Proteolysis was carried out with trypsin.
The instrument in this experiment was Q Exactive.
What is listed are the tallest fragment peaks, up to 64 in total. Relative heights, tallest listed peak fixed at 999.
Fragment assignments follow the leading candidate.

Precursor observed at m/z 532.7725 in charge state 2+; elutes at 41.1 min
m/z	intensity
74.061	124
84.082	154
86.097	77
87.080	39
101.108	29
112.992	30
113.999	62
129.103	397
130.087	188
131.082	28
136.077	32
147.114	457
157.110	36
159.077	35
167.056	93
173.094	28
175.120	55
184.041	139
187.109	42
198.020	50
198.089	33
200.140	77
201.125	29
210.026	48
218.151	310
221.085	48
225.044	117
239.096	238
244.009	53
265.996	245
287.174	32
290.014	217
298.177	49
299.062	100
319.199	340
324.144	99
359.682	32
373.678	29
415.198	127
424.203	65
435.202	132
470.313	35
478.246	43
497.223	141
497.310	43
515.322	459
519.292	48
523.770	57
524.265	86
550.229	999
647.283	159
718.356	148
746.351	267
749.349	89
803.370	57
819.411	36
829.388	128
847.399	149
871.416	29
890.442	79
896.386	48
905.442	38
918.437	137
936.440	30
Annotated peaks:
y1	147.114
y2	218.151
y3	319.199
y5	515.322
b3	435.202
b4	550.229
b5	647.283
b5^2	324.144
b6	746.351
b6^2	373.678
b7	847.399
b7^2	424.203
b8	918.437
y1-H2O	129.103
y1-NH3	130.087
y2-H2O	200.140
y2-NH3	201.125
y5-H2O	497.310
b7-H2O	829.388
b7-H2O^2	415.198
a6	718.356
a8	890.442
p-H2O^2	523.770
p-NH3^2	524.265
internal-TA	173.094
internal-PVT	298.177
imm(T)	74.061
imm(K-NH3)	84.082
imm(K)	101.108
imm(Y)	136.077
Candidate: RYDDPVTAK
How sure: 99%
Modified residues: none
Theoretical neutral mass: 1063.5298 Da
Mass error: +0.6 ppm
Matched intensity: 69%
Backbone bonds with an ion: 6 of 8
Neutral mass: 1063.530 Da